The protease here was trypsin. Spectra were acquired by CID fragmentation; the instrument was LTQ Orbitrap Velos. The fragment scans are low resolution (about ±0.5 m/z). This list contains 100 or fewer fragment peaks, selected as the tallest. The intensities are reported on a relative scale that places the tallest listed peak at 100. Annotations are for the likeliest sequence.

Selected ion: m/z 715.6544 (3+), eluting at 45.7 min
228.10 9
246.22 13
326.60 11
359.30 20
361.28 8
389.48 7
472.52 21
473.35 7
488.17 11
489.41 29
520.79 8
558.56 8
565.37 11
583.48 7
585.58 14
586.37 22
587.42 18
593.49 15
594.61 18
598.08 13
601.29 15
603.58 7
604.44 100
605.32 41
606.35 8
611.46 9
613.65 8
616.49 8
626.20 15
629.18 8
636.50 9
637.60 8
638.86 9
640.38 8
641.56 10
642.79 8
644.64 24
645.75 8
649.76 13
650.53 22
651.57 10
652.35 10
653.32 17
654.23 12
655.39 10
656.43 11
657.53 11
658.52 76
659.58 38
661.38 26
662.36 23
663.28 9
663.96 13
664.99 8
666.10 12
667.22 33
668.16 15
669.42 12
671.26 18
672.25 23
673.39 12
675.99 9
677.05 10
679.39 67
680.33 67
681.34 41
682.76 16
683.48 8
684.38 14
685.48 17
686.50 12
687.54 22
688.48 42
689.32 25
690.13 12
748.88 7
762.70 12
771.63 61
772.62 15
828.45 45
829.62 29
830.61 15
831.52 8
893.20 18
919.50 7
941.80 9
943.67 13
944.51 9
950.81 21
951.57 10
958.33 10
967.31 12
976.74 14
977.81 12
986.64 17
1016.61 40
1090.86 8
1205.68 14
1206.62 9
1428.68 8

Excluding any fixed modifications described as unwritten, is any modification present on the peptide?
Yes. Modification entry: phosphorylation on Y10.

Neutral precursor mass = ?
The neutral mass is 2143.941 Da, from (m/z − 1.00728) × 3.

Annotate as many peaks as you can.
246.22 = y2 +AR; 361.28 = y3 +D; 489.41 = y4 +Q; 604.44 = y5 +D; 616.49 = b6; 828.45 = b8 +VI; 943.67 = b9 +D; 658.52 = b11^2 +Y(+79.97)E; 1428.68 = b12 +L; 771.63 = b13^2 +I; 893.20 = b15^2 +DQ; 586.37 = y5-H2O; 472.52 = b9^2 or b4; 950.81 = b16^2 or y16-H2O^2; 605.32 = y5+i; 829.62 = b8+i; 944.51 = b9+i

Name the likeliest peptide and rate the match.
{"RAEDGSVIDY(+79.97)ELIDQDAR": "99%"}

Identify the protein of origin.
Annexin A2 (ANXA2, P07355), residues 179 to 196.

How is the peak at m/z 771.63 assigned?
mz=771.63; ion=b13^2; description=the first 13 residues (RAEDGSVIDYELI), charge 2+

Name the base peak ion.
m/z: 604.44 | Ion: y5 | Description: the last 5 residues (DQDAR), charge 1+